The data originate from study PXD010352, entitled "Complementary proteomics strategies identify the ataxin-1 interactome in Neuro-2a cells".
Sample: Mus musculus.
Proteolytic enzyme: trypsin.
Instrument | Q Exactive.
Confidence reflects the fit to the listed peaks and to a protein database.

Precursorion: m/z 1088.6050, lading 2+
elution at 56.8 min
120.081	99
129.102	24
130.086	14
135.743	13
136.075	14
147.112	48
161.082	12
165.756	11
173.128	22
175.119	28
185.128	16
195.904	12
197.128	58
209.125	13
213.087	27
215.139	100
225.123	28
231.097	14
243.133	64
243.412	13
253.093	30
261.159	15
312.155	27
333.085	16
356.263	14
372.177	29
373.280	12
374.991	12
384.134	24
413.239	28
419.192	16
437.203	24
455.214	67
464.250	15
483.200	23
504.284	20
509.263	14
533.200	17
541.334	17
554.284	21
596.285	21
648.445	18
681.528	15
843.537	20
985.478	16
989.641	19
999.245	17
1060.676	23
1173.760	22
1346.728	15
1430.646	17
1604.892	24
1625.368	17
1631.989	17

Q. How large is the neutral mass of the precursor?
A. With 1.00728 as the proton mass, (m/z − 1.00728) × 2 = 2175.195 Da.

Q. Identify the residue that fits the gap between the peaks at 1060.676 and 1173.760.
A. Here the gap is 113.084, a match for leucine or isoleucine (L/I) with its residue mass of 113.084.

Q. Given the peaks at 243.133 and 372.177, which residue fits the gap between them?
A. Gap 129.044: glutamate (E), residue mass 129.043.

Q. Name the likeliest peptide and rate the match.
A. ELETVCNDVLALLDKFLIK, 99%

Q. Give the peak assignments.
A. [(215.139, "a2"), (120.081, "F immonium"), (455.214, "b4-H2O"), (243.133, "b2"), (147.112, "y1"), (372.177, "b3"), (413.239, "int(ALLD)"), (225.123, "b2-H2O"), (213.087, "int(ET-H2O)"), (1604.892, "y14"), (129.102, "y1-H2O"), (1060.676, "y9"), (1173.760, "y10"), (554.284, "b5-H2O"), (504.284, "int(LDKF)"), (989.641, "y8"), (648.445, "y5"), (333.085, "int(CND)"), (185.128, "int(LA)"), (261.159, "int(FL)"), (231.097, "int(ET)"), (130.086, "y1-NH3"), (373.280, "y3")]

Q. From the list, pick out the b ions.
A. b2 and b3.

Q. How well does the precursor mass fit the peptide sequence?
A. Taking 1088.6003 as the calculated m/z, the error equals +4.3 ppm.